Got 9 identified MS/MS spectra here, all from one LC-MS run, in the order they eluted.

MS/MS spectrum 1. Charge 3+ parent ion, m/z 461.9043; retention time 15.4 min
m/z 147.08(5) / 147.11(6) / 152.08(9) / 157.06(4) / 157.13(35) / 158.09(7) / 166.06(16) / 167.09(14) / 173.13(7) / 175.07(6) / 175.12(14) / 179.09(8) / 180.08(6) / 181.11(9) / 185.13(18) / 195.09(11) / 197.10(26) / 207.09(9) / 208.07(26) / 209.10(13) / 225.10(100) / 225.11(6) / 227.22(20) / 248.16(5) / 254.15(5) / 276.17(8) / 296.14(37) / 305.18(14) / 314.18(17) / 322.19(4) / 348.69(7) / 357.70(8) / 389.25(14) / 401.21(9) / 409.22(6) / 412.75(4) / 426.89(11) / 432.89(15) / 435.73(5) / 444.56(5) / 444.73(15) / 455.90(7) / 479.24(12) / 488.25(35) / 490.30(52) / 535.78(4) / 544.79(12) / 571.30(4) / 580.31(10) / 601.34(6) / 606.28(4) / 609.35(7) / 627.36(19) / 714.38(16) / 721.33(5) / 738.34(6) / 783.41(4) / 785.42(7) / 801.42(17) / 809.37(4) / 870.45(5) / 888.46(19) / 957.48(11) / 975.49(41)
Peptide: SHALSSSSHTLTR
Estimated confidence: confident, 99%
Matched intensity: 76%; Protein's organism: Danio rerio
Fragment matches: 175.12 (y1) | 276.17 (y2) | 389.25 (y3) | 490.30 (y4) | 627.36 (y5) | 314.18 (y5++) | 357.70 (y6++) | 801.42 (y7) | 401.21 (y7++) | 888.46 (y8) | 444.73 (y8++) | 975.49 (y9) | 488.25 (y9++) | 544.79 (y10++) | 580.31 (y11++) | 432.89 (y12+++) | 225.10 (b2) | 296.14 (b3) | 409.22 (b4) | 158.09 (y1-NH3) | 609.35 (y5-H2O) | 305.18 (y5-H2O++) | 348.69 (y6-H2O++) | 783.41 (y7-H2O) | 870.45 (y8-H2O) | 435.73 (y8-H2O++) | 957.48 (y9-H2O) | 479.24 (y9-H2O++) | 535.78 (y10-H2O++) | 571.30 (y11-H2O++) | 207.09 (b2-H2O) | 197.10 (a2) | 455.90 (precursor-H2O+++) | 147.08 (SS-CO internal) | 157.06 (SS-H2O internal) | 157.13 (AL-CO internal) | 175.07 (SS internal) | 181.11 (HA-CO internal) | 185.13 (AL internal) | 209.10 (HA internal) | 322.19 (HAL internal)

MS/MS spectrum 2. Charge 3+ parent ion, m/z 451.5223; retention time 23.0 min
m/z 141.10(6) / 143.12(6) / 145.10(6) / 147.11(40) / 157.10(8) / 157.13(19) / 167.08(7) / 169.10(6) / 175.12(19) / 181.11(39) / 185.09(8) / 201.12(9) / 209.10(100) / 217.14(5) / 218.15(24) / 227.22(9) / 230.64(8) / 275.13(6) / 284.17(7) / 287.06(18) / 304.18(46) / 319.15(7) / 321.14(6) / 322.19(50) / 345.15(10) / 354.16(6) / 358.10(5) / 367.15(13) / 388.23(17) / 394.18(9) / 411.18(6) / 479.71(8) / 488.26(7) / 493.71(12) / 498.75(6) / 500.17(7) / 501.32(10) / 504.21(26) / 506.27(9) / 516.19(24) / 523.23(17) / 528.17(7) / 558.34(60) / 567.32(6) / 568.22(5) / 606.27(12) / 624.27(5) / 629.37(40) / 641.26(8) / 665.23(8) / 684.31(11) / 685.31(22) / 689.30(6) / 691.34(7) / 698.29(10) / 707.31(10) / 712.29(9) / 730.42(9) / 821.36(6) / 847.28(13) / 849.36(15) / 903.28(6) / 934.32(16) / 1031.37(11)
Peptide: HALPSC[+45.9877]GHHC[+45.9877]AK
Estimated confidence: probable, 90%
Protein's organism: Danio rerio
Fragment matches: 147.11 (y1) | 218.15 (y2) | 367.15 (y3) | 504.21 (y4) | 641.26 (y5) | 321.14 (y5++) | 698.29 (y6) | 847.28 (y7) | 934.32 (y8) | 1031.37 (y9) | 516.19 (y9++) | 209.10 (b2) | 322.19 (b3) | 506.27 (b5) | 712.29 (b7) | 849.36 (b8) | 493.71 (b9++) | 201.12 (y2-NH3) | 304.18 (b3-H2O) | 488.26 (b5-H2O) | 181.11 (a2) | 821.36 (a8) | 157.10 (PS-CO internal) | 167.08 (PS-H2O internal) | 185.09 (PS internal) | 275.13 (HH internal) | 287.06 (HC[+45.9877] internal) | 358.10 (HC[+45.9877]A internal) | 528.17 (PSC[+45.9877]GH internal) | 665.23 (PSC[+45.9877]GHH internal)
Another precursor seems to contribute: HAQGETTAGINVR, 3+, precursor 451.90. Ions: 175.12 (y1) | 388.23 (y3) | 394.18 (b4) | 501.32 (y4) | 523.23 (b5) | 558.34 (y5) | 624.27 (b6) | 629.37 (y6) | 730.42 (y7)

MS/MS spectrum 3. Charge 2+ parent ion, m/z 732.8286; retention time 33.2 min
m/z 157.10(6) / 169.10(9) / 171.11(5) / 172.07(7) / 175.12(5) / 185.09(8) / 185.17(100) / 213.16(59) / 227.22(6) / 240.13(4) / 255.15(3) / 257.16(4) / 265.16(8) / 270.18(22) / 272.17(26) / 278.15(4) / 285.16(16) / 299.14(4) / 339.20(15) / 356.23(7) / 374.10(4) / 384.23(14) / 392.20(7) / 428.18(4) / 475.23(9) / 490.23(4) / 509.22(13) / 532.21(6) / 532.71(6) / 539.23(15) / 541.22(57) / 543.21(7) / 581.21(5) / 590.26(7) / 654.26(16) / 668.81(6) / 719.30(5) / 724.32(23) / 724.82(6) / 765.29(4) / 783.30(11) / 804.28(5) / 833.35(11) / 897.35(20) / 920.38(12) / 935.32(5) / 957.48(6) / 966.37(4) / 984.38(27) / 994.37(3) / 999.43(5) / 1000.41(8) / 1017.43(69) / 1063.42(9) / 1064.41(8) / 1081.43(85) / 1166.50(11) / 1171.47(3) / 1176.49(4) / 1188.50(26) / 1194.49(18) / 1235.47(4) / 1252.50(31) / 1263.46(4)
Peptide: VLGNPSNEDM[Oxidation]NMK
Estimated confidence: confident, 99%
Matched intensity: 78%; Protein's organism: Danio rerio
Fragment matches: 278.15 (y2) | 392.20 (y3) | 539.23 (y4) | 654.26 (y5) | 783.30 (y6) | 897.35 (y7) | 984.38 (y8) | 1081.43 (y9) | 541.22 (y9++) | 1252.50 (y11) | 213.16 (b2) | 270.18 (b3) | 384.23 (b4) | 475.23 (y4-CH4SO) | 590.26 (y5-CH4SO) | 719.30 (y6-CH4SO) | 765.29 (y6-H2O) | 833.35 (y7-CH4SO) | 920.38 (y8-CH4SO) | 966.37 (y8-H2O) | 1017.43 (y9-CH4SO) | 1063.42 (y9-H2O) | 1064.41 (y9-NH3) | 509.22 (y9-CH4SO++) | 532.21 (y9-H2O++) | 532.71 (y9-NH3++) | 1188.50 (y11-CH4SO) | 1235.47 (y11-NH3) | 185.17 (a2) | 356.23 (a4) | 157.10 (PS-CO internal) | 171.11 (LG internal) | 172.07 (GN internal) | 185.09 (PS internal) | 285.16 (LGN internal) | 299.14 (NPS internal) | 428.18 (PSNE internal) | 543.21 (PSNED internal)

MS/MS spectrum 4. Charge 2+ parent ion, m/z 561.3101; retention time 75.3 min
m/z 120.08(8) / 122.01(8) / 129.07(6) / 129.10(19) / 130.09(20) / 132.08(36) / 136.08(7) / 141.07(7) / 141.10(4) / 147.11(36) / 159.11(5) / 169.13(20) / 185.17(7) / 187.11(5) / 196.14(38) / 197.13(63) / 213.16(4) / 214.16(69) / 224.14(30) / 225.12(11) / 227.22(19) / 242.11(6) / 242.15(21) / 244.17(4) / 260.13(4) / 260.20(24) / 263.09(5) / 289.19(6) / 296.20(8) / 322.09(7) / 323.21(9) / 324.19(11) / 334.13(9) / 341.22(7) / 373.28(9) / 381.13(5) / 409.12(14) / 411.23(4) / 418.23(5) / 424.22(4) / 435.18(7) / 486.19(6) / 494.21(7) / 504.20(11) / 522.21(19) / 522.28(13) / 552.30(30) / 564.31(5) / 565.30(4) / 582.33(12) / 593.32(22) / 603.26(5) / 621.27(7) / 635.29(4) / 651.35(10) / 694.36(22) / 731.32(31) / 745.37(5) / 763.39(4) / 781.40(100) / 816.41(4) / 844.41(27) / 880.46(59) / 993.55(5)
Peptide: QLVSTAC[+45.9877]LIK
Estimated confidence: probable, 90%
Protein's organism: Danio rerio
Fragment matches: 147.11 (y1) | 260.20 (y2) | 373.28 (y3) | 522.28 (y4) | 593.32 (y5) | 694.36 (y6) | 781.40 (y7) | 880.46 (y8) | 993.55 (y9) | 242.15 (b2) | 341.22 (b3) | 129.10 (y1-H2O) | 130.09 (y1-NH3) | 763.39 (y7-H2O) | 224.14 (b2-H2O) | 225.12 (b2-NH3) | 323.21 (b3-H2O) | 324.19 (b3-NH3) | 411.23 (b4-NH3) | 582.33 (b6-H2O) | 731.32 (b7-H2O) | 844.41 (b8-H2O) | 214.16 (a2) | 552.30 (precursor-H2O++) | 159.11 (VS-CO internal) | 185.17 (LV-CO internal) | 187.11 (VS internal) | 213.16 (LV internal) | 242.11 (STA-H2O internal) | 260.13 (STA internal) | 263.09 (C[+45.9877]L internal) | 322.09 (TAC[+45.9877] internal) | 334.13 (AC[+45.9877]L internal) | 409.12 (STAC[+45.9877] internal) | 435.18 (TAC[+45.9877]L internal)

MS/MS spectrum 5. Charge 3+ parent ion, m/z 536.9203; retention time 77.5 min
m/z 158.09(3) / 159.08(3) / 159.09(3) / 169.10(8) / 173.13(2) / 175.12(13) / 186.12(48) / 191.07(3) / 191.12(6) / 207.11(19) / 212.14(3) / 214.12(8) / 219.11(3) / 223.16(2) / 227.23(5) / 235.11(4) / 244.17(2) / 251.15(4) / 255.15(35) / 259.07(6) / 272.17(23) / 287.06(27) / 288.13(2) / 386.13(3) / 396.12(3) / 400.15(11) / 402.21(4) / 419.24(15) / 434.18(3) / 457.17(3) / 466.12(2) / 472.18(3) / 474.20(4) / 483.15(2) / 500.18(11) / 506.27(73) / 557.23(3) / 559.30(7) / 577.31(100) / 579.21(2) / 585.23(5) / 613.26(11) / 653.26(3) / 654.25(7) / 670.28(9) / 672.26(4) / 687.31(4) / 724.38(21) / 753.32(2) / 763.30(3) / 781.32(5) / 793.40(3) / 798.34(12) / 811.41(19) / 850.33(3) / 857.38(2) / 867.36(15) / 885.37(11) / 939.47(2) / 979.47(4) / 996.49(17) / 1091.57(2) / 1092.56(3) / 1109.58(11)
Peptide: NVC[+45.9877]HLGQSFASFPR
Estimated confidence: probable, 90%
Fragment matches: 175.12 (y1) | 272.17 (y2) | 419.24 (y3) | 506.27 (y4) | 577.31 (y5) | 724.38 (y6) | 811.41 (y7) | 939.47 (y8) | 996.49 (y9) | 1109.58 (y10) | 214.12 (b2) | 500.18 (b4) | 613.26 (b5) | 670.28 (b6) | 798.34 (b7) | 885.37 (b8) | 158.09 (y1-NH3) | 255.15 (y2-NH3) | 402.21 (y3-NH3) | 559.30 (y5-H2O) | 793.40 (y7-H2O) | 979.47 (y9-NH3) | 1091.57 (y10-H2O) | 483.15 (b4-NH3) | 653.26 (b6-NH3) | 781.32 (b7-NH3) | 867.36 (b8-H2O) | 434.18 (b8-H2O++) | 186.12 (a2) | 472.18 (a4) | 857.38 (a8) | 159.08 (AS internal) | 191.12 (FA-CO internal) | 207.11 (SF-CO internal) | 219.11 (FA internal) | 223.16 (HL-CO internal) | 235.11 (SF internal) | 251.15 (HL internal) | 259.07 (C[+45.9877]H-CO internal) | 287.06 (C[+45.9877]H internal) | 386.13 (VC[+45.9877]H internal) | 400.15 (C[+45.9877]HL internal) | 457.17 (C[+45.9877]HLG internal) | 1092.56 (y10-H2O M+1)

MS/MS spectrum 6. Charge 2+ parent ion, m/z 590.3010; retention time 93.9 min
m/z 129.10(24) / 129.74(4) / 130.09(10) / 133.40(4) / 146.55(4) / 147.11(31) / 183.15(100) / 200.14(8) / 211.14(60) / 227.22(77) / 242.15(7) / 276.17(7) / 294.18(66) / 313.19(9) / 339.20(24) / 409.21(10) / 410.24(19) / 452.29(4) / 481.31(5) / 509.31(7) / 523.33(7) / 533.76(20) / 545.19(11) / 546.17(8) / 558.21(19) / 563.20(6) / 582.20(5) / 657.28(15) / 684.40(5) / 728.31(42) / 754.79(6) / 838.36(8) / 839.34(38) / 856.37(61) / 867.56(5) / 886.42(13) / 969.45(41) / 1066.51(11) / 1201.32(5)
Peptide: LPIQAVC[+45.9877]DFK
Estimated confidence: probable, 90%
Protein's organism: Danio rerio
Fragment matches: 147.11 (y1) | 294.18 (y2) | 409.21 (y3) | 558.21 (y4) | 657.28 (y5) | 728.31 (y6) | 856.37 (y7) | 969.45 (y8) | 1066.51 (y9) | 533.76 (y9++) | 211.14 (b2) | 452.29 (b4) | 523.33 (b5) | 886.42 (b8) | 129.10 (y1-H2O) | 130.09 (y1-NH3) | 276.17 (y2-H2O) | 838.36 (y7-H2O) | 839.34 (y7-NH3) | 183.15 (a2) | 242.15 (IQ internal) | 313.19 (IQA internal) | 339.20 (PIQ internal) | 410.24 (PIQA internal) | 509.31 (PIQAV internal)

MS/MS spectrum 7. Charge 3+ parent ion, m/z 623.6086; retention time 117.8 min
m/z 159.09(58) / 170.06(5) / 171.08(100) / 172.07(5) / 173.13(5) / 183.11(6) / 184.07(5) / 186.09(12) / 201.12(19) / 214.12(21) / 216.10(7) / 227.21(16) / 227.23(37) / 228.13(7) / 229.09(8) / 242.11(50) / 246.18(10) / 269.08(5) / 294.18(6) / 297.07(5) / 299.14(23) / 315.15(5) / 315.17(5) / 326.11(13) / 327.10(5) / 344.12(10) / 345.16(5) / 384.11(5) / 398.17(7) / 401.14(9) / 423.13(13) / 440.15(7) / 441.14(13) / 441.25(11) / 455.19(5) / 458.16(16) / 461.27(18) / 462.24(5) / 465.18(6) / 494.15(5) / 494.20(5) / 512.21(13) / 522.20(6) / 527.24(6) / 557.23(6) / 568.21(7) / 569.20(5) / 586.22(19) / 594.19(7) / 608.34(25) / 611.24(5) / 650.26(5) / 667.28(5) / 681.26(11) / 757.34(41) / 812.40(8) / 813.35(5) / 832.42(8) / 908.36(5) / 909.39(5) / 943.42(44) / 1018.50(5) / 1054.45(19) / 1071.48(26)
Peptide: [+42.0106]-AGAGGGGNDVQWC[+45.9877]FSQVK
Estimated confidence: probable, 90%
Protein's organism: Danio rerio
Fragment matches: 246.18 (y2) | 461.27 (y4) | 608.34 (y5) | 757.34 (y6) | 943.42 (y7) | 1071.48 (y8) | 171.08 (b2) | 242.11 (b3) | 299.14 (b4) | 1054.45 (y8-NH3) | 527.24 (y8-H2O++) | 681.26 (b9-H2O) | 214.12 (a3) | 172.07 (GN internal) | 186.09 (GAG internal) | 216.10 (SQ internal) | 228.13 (VQ internal) | 229.09 (GGN internal) | 269.08 (C[+45.9877]F-CO internal) | 297.07 (C[+45.9877]F internal) | 315.15 (QW internal) | 315.17 (SQV internal) | 344.12 (GGND internal) | 462.24 (FSQV internal) | 159.09 (Imm-W)

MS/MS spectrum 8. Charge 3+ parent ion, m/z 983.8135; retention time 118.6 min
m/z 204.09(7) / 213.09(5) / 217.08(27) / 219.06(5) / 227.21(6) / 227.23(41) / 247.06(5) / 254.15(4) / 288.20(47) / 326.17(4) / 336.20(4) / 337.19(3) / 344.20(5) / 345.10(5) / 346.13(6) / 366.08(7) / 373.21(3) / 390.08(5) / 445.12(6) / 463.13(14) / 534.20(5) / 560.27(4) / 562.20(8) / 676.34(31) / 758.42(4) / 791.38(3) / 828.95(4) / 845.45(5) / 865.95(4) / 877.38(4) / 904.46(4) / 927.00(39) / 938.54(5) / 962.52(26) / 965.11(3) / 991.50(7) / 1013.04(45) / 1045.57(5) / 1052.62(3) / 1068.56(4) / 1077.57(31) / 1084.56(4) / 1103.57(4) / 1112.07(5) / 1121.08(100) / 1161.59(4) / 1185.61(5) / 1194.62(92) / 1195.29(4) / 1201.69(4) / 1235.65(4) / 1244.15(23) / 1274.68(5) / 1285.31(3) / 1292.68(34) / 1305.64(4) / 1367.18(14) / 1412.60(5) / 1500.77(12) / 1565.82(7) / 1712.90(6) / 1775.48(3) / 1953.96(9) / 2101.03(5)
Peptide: TDC[+45.9877]PVFSETAPVRPEIAVSLDWSDLR
Estimated confidence: probable, 90%
Protein's organism: Danio rerio
Fragment matches: 288.20 (y2) | 676.34 (y5) | 791.38 (y6) | 904.46 (y7) | 1161.59 (y10) | 1274.68 (y11) | 1500.77 (y13) | 828.95 (y14++) | 927.00 (y16++) | 962.52 (y17++) | 1013.04 (y18++) | 1077.57 (y19++) | 1121.08 (y20++) | 1194.62 (y21++) | 1244.15 (y22++) | 1292.68 (y23++) | 1367.18 (y24++) | 217.08 (b2) | 366.08 (b3) | 463.13 (b4) | 562.20 (b5) | 1068.56 (y19-H2O++) | 1112.07 (y20-H2O++) | 1185.61 (y21-H2O++) | 445.12 (b4-H2O) | 534.20 (a5) | 219.06 (C[+45.9877]P-CO internal) | 247.06 (C[+45.9877]P internal) | 344.20 (PVF internal) | 346.13 (C[+45.9877]PV internal) | 560.27 (PVFSE internal)

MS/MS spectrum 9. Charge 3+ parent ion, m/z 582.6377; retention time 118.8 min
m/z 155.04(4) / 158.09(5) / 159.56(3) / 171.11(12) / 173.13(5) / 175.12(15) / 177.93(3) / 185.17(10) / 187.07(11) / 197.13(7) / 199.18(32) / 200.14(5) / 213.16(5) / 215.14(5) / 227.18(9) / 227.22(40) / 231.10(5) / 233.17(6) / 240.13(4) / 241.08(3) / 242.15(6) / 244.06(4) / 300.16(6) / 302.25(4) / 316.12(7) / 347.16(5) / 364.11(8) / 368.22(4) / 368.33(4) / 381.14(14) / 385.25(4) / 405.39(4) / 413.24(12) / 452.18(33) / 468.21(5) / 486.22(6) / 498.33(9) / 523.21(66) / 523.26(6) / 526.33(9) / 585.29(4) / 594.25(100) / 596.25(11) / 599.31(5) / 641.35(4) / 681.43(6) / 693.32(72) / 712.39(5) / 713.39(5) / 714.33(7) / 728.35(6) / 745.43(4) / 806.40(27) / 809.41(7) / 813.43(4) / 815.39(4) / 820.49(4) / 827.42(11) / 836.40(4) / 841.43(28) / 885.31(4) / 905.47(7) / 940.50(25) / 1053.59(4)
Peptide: LIEGLGEEVIVAAAC[+45.9877]GR
Estimated confidence: probable, 90%
Protein's organism: Danio rerio
Fragment matches: 175.12 (y1) | 381.14 (y3) | 452.18 (y4) | 523.21 (y5) | 594.25 (y6) | 693.32 (y7) | 347.16 (y7++) | 806.40 (y8) | 905.47 (y9) | 227.18 (b2) | 413.24 (b4) | 526.33 (b5) | 712.39 (b7) | 841.43 (b8) | 940.50 (b9) | 1053.59 (b10) | 158.09 (y1-NH3) | 364.11 (y3-NH3) | 199.18 (a2) | 385.25 (a4) | 498.33 (a5) | 171.11 (GL internal) | 185.17 (VI-CO internal) | 187.07 (EG internal) | 213.16 (VI internal) | 242.15 (VAA internal) | 300.16 (IEG internal) | 316.12 (GEE internal)

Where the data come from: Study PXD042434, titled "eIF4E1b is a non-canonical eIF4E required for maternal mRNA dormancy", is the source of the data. Organism of origin: Danio rerio. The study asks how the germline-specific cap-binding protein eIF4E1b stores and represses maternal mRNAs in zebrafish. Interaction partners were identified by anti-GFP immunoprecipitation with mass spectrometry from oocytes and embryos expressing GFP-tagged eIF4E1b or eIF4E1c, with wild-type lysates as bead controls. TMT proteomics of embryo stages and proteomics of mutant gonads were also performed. The proteins underwent trypsin digestion. Frag. method: HCD.